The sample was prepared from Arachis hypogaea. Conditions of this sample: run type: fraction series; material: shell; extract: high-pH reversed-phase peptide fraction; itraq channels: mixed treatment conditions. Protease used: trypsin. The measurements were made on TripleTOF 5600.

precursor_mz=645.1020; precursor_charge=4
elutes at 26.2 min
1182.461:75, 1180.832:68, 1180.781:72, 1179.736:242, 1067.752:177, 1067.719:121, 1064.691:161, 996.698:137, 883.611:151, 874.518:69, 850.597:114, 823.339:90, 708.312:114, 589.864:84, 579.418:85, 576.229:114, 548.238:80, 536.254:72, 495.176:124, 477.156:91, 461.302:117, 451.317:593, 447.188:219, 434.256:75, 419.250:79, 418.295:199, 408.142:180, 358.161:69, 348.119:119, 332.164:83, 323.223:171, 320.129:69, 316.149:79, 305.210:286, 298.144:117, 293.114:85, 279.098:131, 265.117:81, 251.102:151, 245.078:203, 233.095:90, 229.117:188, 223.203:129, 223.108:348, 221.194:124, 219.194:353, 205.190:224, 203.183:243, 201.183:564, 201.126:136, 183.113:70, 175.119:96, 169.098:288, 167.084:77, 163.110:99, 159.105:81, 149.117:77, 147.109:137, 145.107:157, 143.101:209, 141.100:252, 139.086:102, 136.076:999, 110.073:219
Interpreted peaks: Imm-Y (136.076), a2 (201.126), b2 (229.117), b3-H2O (298.144), tag ion (305.210), b3 (316.149), int(DEL) (358.161), int(YED) (408.142), int(PAYD) (447.188), y1 (451.317), int(PAYDE) (576.229), y2 (883.611), y3 (996.698), y4 (1067.752), y5 (1180.832)
Ranking:
1) IDSYEDVPAYDELALK(itraq8)K(itraq8) (90%)
Mods: an iTRAQ 8-plex tag on K16 and an iTRAQ 8-plex tag on K17
Formula: C103[13C]14H185N25[15N]2O37
Theoretical neutral mass: 2576.3835 Da
Error: -1.8 ppm
Matched intensity: 33%
Bond coverage: 7 of 16
Neutral mass: 2576.379 Da
Residues the ladder does not order: I1-D2, Y4-E12